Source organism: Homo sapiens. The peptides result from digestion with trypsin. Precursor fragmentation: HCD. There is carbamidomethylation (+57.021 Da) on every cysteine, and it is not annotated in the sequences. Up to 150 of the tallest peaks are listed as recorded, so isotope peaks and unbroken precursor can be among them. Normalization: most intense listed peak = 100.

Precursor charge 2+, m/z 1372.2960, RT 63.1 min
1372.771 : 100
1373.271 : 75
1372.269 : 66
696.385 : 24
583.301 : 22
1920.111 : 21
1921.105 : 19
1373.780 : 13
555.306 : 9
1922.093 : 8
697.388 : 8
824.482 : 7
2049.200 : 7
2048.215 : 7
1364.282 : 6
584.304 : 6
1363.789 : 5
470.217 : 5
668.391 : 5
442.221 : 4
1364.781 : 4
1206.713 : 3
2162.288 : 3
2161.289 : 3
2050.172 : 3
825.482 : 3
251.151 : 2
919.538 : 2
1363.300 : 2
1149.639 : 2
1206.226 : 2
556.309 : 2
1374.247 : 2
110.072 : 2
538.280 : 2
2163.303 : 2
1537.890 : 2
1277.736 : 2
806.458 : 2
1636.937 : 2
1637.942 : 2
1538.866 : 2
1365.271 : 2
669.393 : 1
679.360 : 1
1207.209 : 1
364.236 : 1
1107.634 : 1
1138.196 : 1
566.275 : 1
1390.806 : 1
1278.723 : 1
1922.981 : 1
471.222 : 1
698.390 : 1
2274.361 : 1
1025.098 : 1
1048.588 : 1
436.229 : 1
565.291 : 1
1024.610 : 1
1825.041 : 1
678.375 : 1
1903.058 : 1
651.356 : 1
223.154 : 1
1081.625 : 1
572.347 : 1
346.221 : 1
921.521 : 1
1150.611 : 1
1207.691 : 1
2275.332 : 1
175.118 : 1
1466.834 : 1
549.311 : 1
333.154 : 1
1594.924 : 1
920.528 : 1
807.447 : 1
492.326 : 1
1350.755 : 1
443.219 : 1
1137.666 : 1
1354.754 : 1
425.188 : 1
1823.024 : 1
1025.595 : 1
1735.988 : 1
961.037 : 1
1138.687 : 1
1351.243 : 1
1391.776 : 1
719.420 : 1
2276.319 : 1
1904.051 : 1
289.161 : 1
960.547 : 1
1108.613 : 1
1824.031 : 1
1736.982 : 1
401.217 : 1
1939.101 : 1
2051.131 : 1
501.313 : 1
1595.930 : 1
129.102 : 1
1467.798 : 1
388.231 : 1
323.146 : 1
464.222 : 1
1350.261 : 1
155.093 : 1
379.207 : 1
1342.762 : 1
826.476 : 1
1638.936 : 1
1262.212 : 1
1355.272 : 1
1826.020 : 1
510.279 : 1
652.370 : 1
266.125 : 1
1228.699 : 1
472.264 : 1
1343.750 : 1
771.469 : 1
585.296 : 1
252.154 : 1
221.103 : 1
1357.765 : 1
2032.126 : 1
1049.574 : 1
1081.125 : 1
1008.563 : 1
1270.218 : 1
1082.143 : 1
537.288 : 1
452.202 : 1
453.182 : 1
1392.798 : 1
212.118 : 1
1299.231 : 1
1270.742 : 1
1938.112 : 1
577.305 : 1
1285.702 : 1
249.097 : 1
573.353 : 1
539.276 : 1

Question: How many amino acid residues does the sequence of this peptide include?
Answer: Peptide length = 24 residues.

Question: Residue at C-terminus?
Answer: R, arginine.

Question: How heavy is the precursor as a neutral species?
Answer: The expression (m/z − 1.00728) × 2 evaluates to 2742.577 Da.

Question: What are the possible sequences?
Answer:
1) FGQHLIKPSVVFLKTELSFALVNR (confidence 0.99)

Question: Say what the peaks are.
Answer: 696.39: b6+ | 583.30: b5+ | 1920.11: y17+ | 1921.11: y17+ M+1 | 555.31: a5+ | 1922.09: y17+ M+2 | 697.39: b6+ M+1 | 824.48: b7+ | 2048.22: y18+ | 1364.28: precursor-NH3++ M+1 | 584.30: b5+ M+1 | 1363.79: precursor-NH3++ | 470.22: b4+ | 668.39: b12-H2O++ | 442.22: a4+ | 1364.78: precursor-NH3++ M+2 | 1206.71: b11+ | 2162.29: y19+ M+1 | 2161.29: y19+ | 825.48: b7+ M+1 | 251.15: internal HL | 919.54: y8+ | 1363.30: precursor-H2O++ | 1149.64: y10+ | 1206.23: y21++ | 556.31: a5+ M+1 | 110.07: imm. H | 2163.30: y19+ M+2 | 1537.89: y13+ | 1277.74: y11+ | 806.46: y7+ | 1636.94: y14+ | 1637.94: y14+ M+1 | 679.36: b6-NH3+ | 364.24: internal HLI | 1107.63: b10+ | 566.28: b5-NH3+ | 1390.81: y12+ | 471.22: b4+ M+1 | 698.39: b6+ M+2 | 2274.36: y20+ | 1048.59: y9+ | 436.23: internal GQHL | 565.29: b5-H2O+ | 1024.61: y18++ | 1825.04: b16+ | 678.38: b6-H2O+ | 1903.06: y17-NH3+ | 223.15: internal HL-CO | 572.35: y5+ | 921.52: b8+ | 175.12: y1+ | 1466.83: b13+ | 333.15: b3+ | 1594.92: b14+ | 807.45: b7-NH3+ | 1137.67: y20++ | 1823.02: y16+ | 1735.99: y15+ | 961.04: b17-NH3++ | 719.42: y6+ | 1904.05: y17-NH3+ M+1 | 289.16: y2+ | 960.55: y17++ | 1824.03: y16+ M+1 | 1736.98: y15+ M+1 | 501.31: y4+ | 1595.93: b14+ M+1 | 388.23: y3+ | 323.15: internal GQH | 379.21: internal QHL | 1638.94: y14+ M+2 | 266.13: internal QH | 252.15: internal HL M+1 | 1081.13: y19++ | 1008.56: b9+ | 452.20: b4-H2O+ | 453.18: b4-NH3+ | 1938.11: b17+ | 573.35: y5+ M+1